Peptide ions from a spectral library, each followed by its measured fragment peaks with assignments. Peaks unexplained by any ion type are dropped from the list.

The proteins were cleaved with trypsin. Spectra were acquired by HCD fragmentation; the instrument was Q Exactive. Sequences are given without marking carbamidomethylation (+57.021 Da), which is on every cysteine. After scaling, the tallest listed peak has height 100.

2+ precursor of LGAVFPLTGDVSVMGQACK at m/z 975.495
120.081 50 imm(F)
129.103 16 y1-H2O
143.118 14 a2
147.113 14 y1
171.113 52 b2
183.149 26 int(PL-CO)
197.129 22 int(LT-H2O)
211.145 21 int(PL)
215.140 10 int(LT)
217.136 10 int(FP-CO)
219.149 12 int(VF-CO)
228.134 45 int(GAV)
242.150 100 b3
245.129 15 int(FP)
247.144 7 int(VF)
294.182 8 int(PLT-H2O)
307.144 17 y2
312.194 8 int(PLT)
313.224 56 a4
318.147 11 int(SVM)
318.182 34 int(AVF)
341.219 32 b4
344.197 35 int(VFP)
358.213 7 int(FPL)
375.202 15 int(GAVF)
378.181 25 y3
484.242 21 int(PLTGD)
563.259 29 y5
694.302 41 y6
793.372 11 y7
880.403 31 y8
979.473 20 y9
1151.522 23 y11
1252.564 31 y12
1365.654 9 y13
1462.702 63 y14
1609.786 11 y15
How sure: 0.99

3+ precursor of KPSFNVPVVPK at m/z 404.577
120.081 49 imm(F)
129.103 81 y1-H2O
130.087 32 y1-NH3
147.113 42 y1
226.155 33 b2
244.166 100 y2
270.182 19 y5²⁺
296.197 20 int(VPV)
343.234 19 y3
432.259 9 a4
446.202 11 int(PSFN)
460.259 12 b4
539.355 25 y5
556.288 5 b5-H2O
557.273 33 b5-NH3
574.299 32 b5
673.370 7 b6
How sure: 0.99

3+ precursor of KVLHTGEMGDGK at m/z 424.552
129.103 100 y1-H2O
130.087 26 y1-NH3
147.113 30 y1
186.124 11 y2-H2O
187.107 5 y2-NH3
204.135 40 y2
211.144 10 b2-NH3
376.182 12 y4
457.193 6 y9-H2O²⁺
507.223 8 y5
693.282 8 y7
794.329 7 y8
How sure: 0.99

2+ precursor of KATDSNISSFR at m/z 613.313
120.081 37 imm(F)
129.113 14 imm(R)
157.109 13 y1-H2O
158.092 29 y1-NH3
175.119 85 y1
182.129 19 b2-H2O
183.112 16 b2-NH3
200.139 26 b2
496.251 34 y4
609.338 25 y5
810.411 61 y7
925.441 33 y8
1026.489 100 y9
1097.526 93 y10
How sure: 0.99

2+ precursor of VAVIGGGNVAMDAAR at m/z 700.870
143.118 23 a2
158.092 2 y1-NH3
171.113 69 b2
175.119 9 y1
185.165 18 int(VI-CO)
213.160 4 int(VI)
228.134 5 int(IGG)
229.093 1 int(GGN)
246.156 2 y2
270.181 46 b3
284.197 2 int(AVI)
285.156 3 int(NVA)
286.115 2 int(GGGN)
300.167 1 y3-NH3
317.193 25 y3
327.203 2 int(VIGG)
341.219 4 int(AVIG)
355.271 4 a4
383.265 1 b4
432.221 5 y4
563.261 7 y5
617.273 1 y6-NH3
634.298 24 y6
733.367 7 y7
847.406 5 y8
904.430 8 y9
961.452 26 y10
1000.466 2 y11-H2O
1001.449 4 y11-NH3
1018.473 100 y11
1114.541 1 y12-NH3
1131.557 33 y12
1230.626 5 y13
How sure: 0.99